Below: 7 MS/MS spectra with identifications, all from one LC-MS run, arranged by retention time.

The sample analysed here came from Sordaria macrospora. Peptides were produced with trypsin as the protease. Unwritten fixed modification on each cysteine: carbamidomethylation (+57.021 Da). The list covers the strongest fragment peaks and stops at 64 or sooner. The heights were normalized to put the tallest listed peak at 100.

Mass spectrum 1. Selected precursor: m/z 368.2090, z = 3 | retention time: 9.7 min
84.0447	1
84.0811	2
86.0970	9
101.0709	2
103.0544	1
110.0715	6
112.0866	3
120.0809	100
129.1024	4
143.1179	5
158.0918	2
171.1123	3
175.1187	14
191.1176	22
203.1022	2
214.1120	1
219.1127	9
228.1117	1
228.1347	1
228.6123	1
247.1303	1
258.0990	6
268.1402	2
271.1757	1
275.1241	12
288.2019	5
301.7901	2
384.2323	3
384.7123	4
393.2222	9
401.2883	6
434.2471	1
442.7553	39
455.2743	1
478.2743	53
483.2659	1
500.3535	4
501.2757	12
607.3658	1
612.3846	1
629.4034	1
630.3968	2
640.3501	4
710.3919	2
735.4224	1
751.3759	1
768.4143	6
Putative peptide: FAVQRPTQR (99%)
PTMs: none
Matched intensity: 80%
Bond coverage: 5 of 8
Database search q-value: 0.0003
Order not shown by the fragments: Q4-R5, P6-Q8
Fragment annotation:
84.0447	1	Imm-Q-NH3
84.0811	2	unassigned
86.0970	9	unassigned
101.0709	2	Imm-Q
103.0544	1	unassigned
110.0715	6	unassigned
112.0866	3	Imm-R-NH3
120.0809	100	Imm-F
129.1024	4	unassigned
143.1179	5	internal-AV-CO
158.0918	2	y1-NH3
171.1123	3	internal-AV
175.1187	14	y1
191.1176	22	a2
203.1022	2	unassigned
214.1120	1	unassigned
219.1127	9	b2
228.1117	1	unassigned
228.1347	1	internal-VQ
228.6123	1	unassigned
247.1303	1	unassigned
258.0990	6	unassigned
268.1402	2	unassigned
271.1757	1	unassigned
275.1241	12	unassigned
288.2019	5	unassigned
301.7901	2	unassigned
384.2323	3	internal-VQR
384.7123	4	y6-NH3++
393.2222	9	y6++
401.2883	6	unassigned
434.2471	1	y7-NH3++
442.7553	39	y7++
455.2743	1	internal-AVQR
478.2743	53	y8++
483.2659	1	y4-H2O
500.3535	4	unassigned
501.2757	12	y4
607.3658	1	unassigned
612.3846	1	unassigned
629.4034	1	unassigned
630.3968	2	unassigned
640.3501	4	y5-NH3
710.3919	2	unassigned
735.4224	1	unassigned
751.3759	1	unassigned
768.4143	6	y6-NH3

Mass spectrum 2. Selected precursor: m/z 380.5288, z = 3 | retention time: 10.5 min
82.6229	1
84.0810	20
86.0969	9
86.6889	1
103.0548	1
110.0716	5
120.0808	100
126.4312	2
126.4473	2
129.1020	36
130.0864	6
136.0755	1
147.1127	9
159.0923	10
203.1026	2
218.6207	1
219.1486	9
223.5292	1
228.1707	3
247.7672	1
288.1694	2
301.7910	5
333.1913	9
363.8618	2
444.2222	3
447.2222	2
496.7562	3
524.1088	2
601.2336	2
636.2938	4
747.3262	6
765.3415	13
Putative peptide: FVKESSEWK (99%)
PTMs: none
Matched intensity: 85%
Bond coverage: 6 of 8
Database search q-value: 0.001
Order not shown by the fragments: S5-E7
Fragment annotation:
82.6229	1	unassigned
84.0810	20	Imm-K-NH3
86.0969	9	unassigned
86.6889	1	unassigned
103.0548	1	unassigned
110.0716	5	unassigned
120.0808	100	Imm-F
126.4312	2	unassigned
126.4473	2	unassigned
129.1020	36	y1-H2O
130.0864	6	y1-NH3
136.0755	1	unassigned
147.1127	9	y1
159.0923	10	Imm-W
203.1026	2	unassigned
218.6207	1	unassigned
219.1486	9	a2
223.5292	1	unassigned
228.1707	3	internal-VK
247.7672	1	unassigned
288.1694	2	unassigned
301.7910	5	unassigned
333.1913	9	y2
363.8618	2	unassigned
444.2222	3	y3-H2O
447.2222	2	y7++
496.7562	3	y8++
524.1088	2	unassigned
601.2336	2	unassigned
636.2938	4	y5
747.3262	6	y6-H2O
765.3415	13	y6

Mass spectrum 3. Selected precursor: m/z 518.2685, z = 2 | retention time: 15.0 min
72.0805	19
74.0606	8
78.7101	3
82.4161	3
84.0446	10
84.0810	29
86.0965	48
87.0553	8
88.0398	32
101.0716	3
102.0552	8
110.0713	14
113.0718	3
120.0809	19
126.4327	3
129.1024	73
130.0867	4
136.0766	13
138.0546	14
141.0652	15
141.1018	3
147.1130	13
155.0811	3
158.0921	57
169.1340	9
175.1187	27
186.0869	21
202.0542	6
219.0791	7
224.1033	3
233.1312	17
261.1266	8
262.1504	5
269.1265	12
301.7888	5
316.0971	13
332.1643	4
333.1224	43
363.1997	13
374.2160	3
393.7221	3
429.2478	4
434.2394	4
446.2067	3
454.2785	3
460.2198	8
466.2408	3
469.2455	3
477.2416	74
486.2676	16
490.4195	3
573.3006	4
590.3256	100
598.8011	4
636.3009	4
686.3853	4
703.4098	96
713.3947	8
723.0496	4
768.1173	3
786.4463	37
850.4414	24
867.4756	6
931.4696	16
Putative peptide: NAM(+15.99)LINTSR (99%)
PTMs: oxidation on M3
Matched intensity: 64%
Bond coverage: 7 of 8
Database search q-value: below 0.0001
Order not shown by the fragments: N1-A2
Fragment annotation:
72.0805	19	unassigned
74.0606	8	Imm-T
78.7101	3	unassigned
82.4161	3	unassigned
84.0446	10	unassigned
84.0810	29	unassigned
86.0965	48	Imm-L/I
87.0553	8	a1
88.0398	32	unassigned
101.0716	3	unassigned
102.0552	8	unassigned
110.0713	14	unassigned
113.0718	3	unassigned
120.0809	19	unassigned
126.4327	3	unassigned
129.1024	73	unassigned
130.0867	4	unassigned
136.0766	13	unassigned
138.0546	14	unassigned
141.0652	15	unassigned
141.1018	3	unassigned
147.1130	13	unassigned
155.0811	3	unassigned
158.0921	57	a2
169.1340	9	unassigned
175.1187	27	y1
186.0869	21	b2
202.0542	6	unassigned
219.0791	7	internal-AM(+15.99)
224.1033	3	unassigned
233.1312	17	internal-M(+15.99)L-CO
261.1266	8	internal-M(+15.99)L
262.1504	5	y2
269.1265	12	b3-CH4SO
301.7888	5	unassigned
316.0971	13	b3-NH3
332.1643	4	internal-AM(+15.99)L
333.1224	43	b3
363.1997	13	y3
374.2160	3	unassigned
393.7221	3	unassigned
429.2478	4	unassigned
434.2394	4	unassigned
446.2067	3	b4
454.2785	3	unassigned
460.2198	8	y4-NH3
466.2408	3	unassigned
469.2455	3	unassigned
477.2416	74	y4
486.2676	16	precursor-CH4SO++
490.4195	3	unassigned
573.3006	4	y5-NH3
590.3256	100	y5
598.8011	4	unassigned
636.3009	4	unassigned
686.3853	4	y6-NH3
703.4098	96	y6
713.3947	8	unassigned
723.0496	4	unassigned
768.1173	3	unassigned
786.4463	37	y7-CH4SO
850.4414	24	y7
867.4756	6	unassigned
931.4696	16	unassigned

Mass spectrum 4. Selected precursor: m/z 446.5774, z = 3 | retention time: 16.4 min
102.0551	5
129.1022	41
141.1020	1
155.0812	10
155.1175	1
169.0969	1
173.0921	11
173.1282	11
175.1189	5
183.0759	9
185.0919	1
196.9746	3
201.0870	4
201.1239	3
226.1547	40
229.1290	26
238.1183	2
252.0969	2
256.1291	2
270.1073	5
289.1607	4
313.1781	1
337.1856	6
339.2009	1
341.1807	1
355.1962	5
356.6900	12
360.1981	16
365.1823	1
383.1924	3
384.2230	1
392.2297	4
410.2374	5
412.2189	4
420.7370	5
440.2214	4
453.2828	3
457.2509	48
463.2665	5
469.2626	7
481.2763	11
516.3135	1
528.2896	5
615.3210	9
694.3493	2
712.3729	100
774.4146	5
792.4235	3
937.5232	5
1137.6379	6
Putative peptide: EASLPKPSAPANR (99%)
PTMs: none
Matched intensity: 79%
Bond coverage: 10 of 12
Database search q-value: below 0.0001
Order not shown by the fragments: E1-A2, S3-L4
Fragment annotation:
102.0551	5	a1
129.1022	41	unassigned
141.1020	1	internal-AP-CO
155.0812	10	unassigned
155.1175	1	unassigned
169.0969	1	internal-AP
173.0921	11	a2
173.1282	11	internal-SL-CO
175.1189	5	y1
183.0759	9	b2-H2O
185.0919	1	internal-PS
196.9746	3	unassigned
201.0870	4	b2
201.1239	3	internal-SL
226.1547	40	internal-PK
229.1290	26	y4++
238.1183	2	internal-PSA-H2O
252.0969	2	unassigned
256.1291	2	internal-PSA
270.1073	5	b3-H2O
289.1607	4	y2
313.1781	1	unassigned
337.1856	6	unassigned
339.2009	1	unassigned
341.1807	1	unassigned
355.1962	5	unassigned
356.6900	12	y7++
360.1981	16	y3
365.1823	1	unassigned
383.1924	3	b4-H2O
384.2230	1	internal-KPSA
392.2297	4	unassigned
410.2374	5	internal-PKPS
412.2189	4	unassigned
420.7370	5	y8++
440.2214	4	y4-NH3
453.2828	3	unassigned
457.2509	48	y4
463.2665	5	unassigned
469.2626	7	y9++
481.2763	11	internal-PKPSA
516.3135	1	unassigned
528.2896	5	y5
615.3210	9	y6
694.3493	2	unassigned
712.3729	100	y7
774.4146	5	unassigned
792.4235	3	b8-H2O
937.5232	5	y9
1137.6379	6	y11

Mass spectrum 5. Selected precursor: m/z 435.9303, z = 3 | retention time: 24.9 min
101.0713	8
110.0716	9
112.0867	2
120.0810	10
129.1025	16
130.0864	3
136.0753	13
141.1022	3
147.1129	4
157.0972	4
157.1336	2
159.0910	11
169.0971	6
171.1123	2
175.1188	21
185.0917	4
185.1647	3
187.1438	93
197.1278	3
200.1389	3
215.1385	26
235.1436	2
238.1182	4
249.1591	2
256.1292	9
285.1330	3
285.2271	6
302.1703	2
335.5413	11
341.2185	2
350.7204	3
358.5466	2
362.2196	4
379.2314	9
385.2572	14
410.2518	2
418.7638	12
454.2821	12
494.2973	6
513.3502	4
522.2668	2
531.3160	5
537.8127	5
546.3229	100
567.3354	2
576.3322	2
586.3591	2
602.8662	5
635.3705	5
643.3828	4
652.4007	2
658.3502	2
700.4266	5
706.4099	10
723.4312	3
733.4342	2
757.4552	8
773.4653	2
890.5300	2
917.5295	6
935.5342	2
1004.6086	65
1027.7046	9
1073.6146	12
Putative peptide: TLSPAIAAHLRR (99%)
PTMs: none
Matched intensity: 70%
Bond coverage: 8 of 11
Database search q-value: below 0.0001
Order not shown by the fragments: A8-R11
Fragment annotation:
101.0713	8	unassigned
110.0716	9	Imm-H
112.0867	2	Imm-R-NH3
120.0810	10	unassigned
129.1025	16	unassigned
130.0864	3	unassigned
136.0753	13	unassigned
141.1022	3	internal-PA-CO
147.1129	4	unassigned
157.0972	4	internal-SP-CO
157.1336	2	unassigned
159.0910	11	unassigned
169.0971	6	internal-PA
171.1123	2	unassigned
175.1188	21	y1
185.0917	4	internal-SP
185.1647	3	unassigned
187.1438	93	a2
197.1278	3	b2-H2O
200.1389	3	unassigned
215.1385	26	b2
235.1436	2	unassigned
238.1182	4	internal-SPA-H2O
249.1591	2	unassigned
256.1292	9	internal-SPA
285.1330	3	unassigned
285.2271	6	unassigned
302.1703	2	b3
335.5413	11	y9+++
341.2185	2	unassigned
350.7204	3	unassigned
358.5466	2	unassigned
362.2196	4	y6++
379.2314	9	unassigned
385.2572	14	unassigned
410.2518	2	y7-NH3++
418.7638	12	y7++
454.2821	12	y8++
494.2973	6	y9-NH3++
513.3502	4	unassigned
522.2668	2	unassigned
531.3160	5	unassigned
537.8127	5	y10-NH3++
546.3229	100	y10++
567.3354	2	unassigned
576.3322	2	unassigned
586.3591	2	unassigned
602.8662	5	y11++
635.3705	5	y5-NH3
643.3828	4	unassigned
652.4007	2	y5
658.3502	2	unassigned
700.4266	5	unassigned
706.4099	10	y6-NH3
723.4312	3	y6
733.4342	2	unassigned
757.4552	8	unassigned
773.4653	2	unassigned
890.5300	2	y8-NH3
917.5295	6	unassigned
935.5342	2	unassigned
1004.6086	65	y9
1027.7046	9	unassigned
1073.6146	12	unassigned

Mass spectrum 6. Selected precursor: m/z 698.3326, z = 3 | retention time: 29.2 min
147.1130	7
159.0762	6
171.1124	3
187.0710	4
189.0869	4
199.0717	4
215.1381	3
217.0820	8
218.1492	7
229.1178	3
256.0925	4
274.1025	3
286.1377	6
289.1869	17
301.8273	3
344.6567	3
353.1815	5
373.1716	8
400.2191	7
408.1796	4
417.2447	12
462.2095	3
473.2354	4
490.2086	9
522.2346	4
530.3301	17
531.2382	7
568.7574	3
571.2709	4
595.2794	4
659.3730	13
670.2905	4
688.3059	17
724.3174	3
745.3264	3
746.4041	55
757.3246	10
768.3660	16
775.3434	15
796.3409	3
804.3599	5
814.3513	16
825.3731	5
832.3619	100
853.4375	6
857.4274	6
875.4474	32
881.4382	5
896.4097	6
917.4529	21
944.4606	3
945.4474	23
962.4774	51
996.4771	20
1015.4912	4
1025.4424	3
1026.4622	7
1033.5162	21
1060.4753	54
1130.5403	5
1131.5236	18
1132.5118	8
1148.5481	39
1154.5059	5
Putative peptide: M(+15.99)GREPTSGIDASESELQAAK (99%)
PTMs: oxidation on M1
Matched intensity: 83%
Bond coverage: 15 of 19
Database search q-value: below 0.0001
Order not shown by the fragments: M1-E4, P5-T6
Fragment annotation:
147.1130	7	y1
159.0762	6	internal-AS
171.1124	3	internal-GI
187.0710	4	internal-DA
189.0869	4	internal-TS
199.0717	4	internal-SE-H2O
215.1381	3	unassigned
217.0820	8	internal-SE
218.1492	7	y2
229.1178	3	internal-ID
256.0925	4	internal-DAS-H2O
274.1025	3	internal-DAS
286.1377	6	internal-PTS
289.1869	17	y3
301.8273	3	unassigned
344.6567	3	b6++
353.1815	5	unassigned
373.1716	8	internal-SGID
400.2191	7	y4-NH3
408.1796	4	unassigned
417.2447	12	y4
462.2095	3	a4
473.2354	4	unassigned
490.2086	9	b4
522.2346	4	unassigned
530.3301	17	y5
531.2382	7	unassigned
568.7574	3	unassigned
571.2709	4	unassigned
595.2794	4	unassigned
659.3730	13	y6
670.2905	4	unassigned
688.3059	17	b6
724.3174	3	unassigned
745.3264	3	unassigned
746.4041	55	y7
757.3246	10	b7-H2O
768.3660	16	b8-CH4SO
775.3434	15	b7
796.3409	3	unassigned
804.3599	5	unassigned
814.3513	16	b8-H2O
825.3731	5	unassigned
832.3619	100	b8
853.4375	6	unassigned
857.4274	6	unassigned
875.4474	32	y8
881.4382	5	unassigned
896.4097	6	unassigned
917.4529	21	a9
944.4606	3	y9-H2O
945.4474	23	b9
962.4774	51	y9
996.4771	20	b10-CH4SO
1015.4912	4	unassigned
1025.4424	3	unassigned
1026.4622	7	unassigned
1033.5162	21	y10
1060.4753	54	b10
1130.5403	5	y11-H2O
1131.5236	18	unassigned
1132.5118	8	unassigned
1148.5481	39	y11
1154.5059	5	unassigned
Likely co-fragmented peptide: EIQEATESFGER/2 at m/z 698.32, with b5 571.2709, y5 595.2794, y7 825.3731, y8 896.4097

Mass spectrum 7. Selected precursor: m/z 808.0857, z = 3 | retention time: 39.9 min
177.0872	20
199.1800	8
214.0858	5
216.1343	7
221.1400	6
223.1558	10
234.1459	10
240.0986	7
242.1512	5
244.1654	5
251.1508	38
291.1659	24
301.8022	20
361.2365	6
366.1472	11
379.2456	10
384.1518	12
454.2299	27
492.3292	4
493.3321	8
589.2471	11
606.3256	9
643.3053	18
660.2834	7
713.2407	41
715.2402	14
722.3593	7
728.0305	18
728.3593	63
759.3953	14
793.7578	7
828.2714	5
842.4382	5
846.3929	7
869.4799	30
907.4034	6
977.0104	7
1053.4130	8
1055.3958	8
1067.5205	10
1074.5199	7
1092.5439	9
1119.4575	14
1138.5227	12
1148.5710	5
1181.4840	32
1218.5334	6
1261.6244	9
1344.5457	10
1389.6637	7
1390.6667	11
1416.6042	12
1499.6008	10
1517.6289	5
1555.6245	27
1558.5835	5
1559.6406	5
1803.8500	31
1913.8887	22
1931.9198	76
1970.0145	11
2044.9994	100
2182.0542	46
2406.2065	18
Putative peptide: KIHLQLANDEDRFTTSVYGSK (90%)
PTMs: none
Matched intensity: 12%
Bond coverage: 6 of 20
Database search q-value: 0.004
Order not shown by the fragments: K1-H3, Q5-D9, E10-V17, S20-K21
Fragment annotation:
177.0872	20	unassigned
199.1800	8	unassigned
214.0858	5	unassigned
216.1343	7	y2-H2O
221.1400	6	unassigned
223.1558	10	unassigned
234.1459	10	y2
240.0986	7	unassigned
242.1512	5	unassigned
244.1654	5	unassigned
251.1508	38	unassigned
291.1659	24	y3
301.8022	20	unassigned
361.2365	6	b3-H2O
366.1472	11	unassigned
379.2456	10	b3
384.1518	12	unassigned
454.2299	27	y4
492.3292	4	b4
493.3321	8	unassigned
589.2471	11	unassigned
606.3256	9	unassigned
643.3053	18	unassigned
660.2834	7	unassigned
713.2407	41	unassigned
715.2402	14	unassigned
722.3593	7	unassigned
728.0305	18	unassigned
728.3593	63	unassigned
759.3953	14	unassigned
793.7578	7	unassigned
828.2714	5	unassigned
842.4382	5	unassigned
846.3929	7	unassigned
869.4799	30	unassigned
907.4034	6	unassigned
977.0104	7	unassigned
1053.4130	8	unassigned
1055.3958	8	unassigned
1067.5205	10	unassigned
1074.5199	7	unassigned
1092.5439	9	unassigned
1119.4575	14	unassigned
1138.5227	12	unassigned
1148.5710	5	unassigned
1181.4840	32	unassigned
1218.5334	6	unassigned
1261.6244	9	unassigned
1344.5457	10	unassigned
1389.6637	7	y12
1390.6667	11	y12 isotope
1416.6042	12	unassigned
1499.6008	10	unassigned
1517.6289	5	unassigned
1555.6245	27	unassigned
1558.5835	5	unassigned
1559.6406	5	unassigned
1803.8500	31	unassigned
1913.8887	22	y17-NH3
1931.9198	76	unassigned
1970.0145	11	unassigned
2044.9994	100	unassigned
2182.0542	46	unassigned
2406.2065	18	unassigned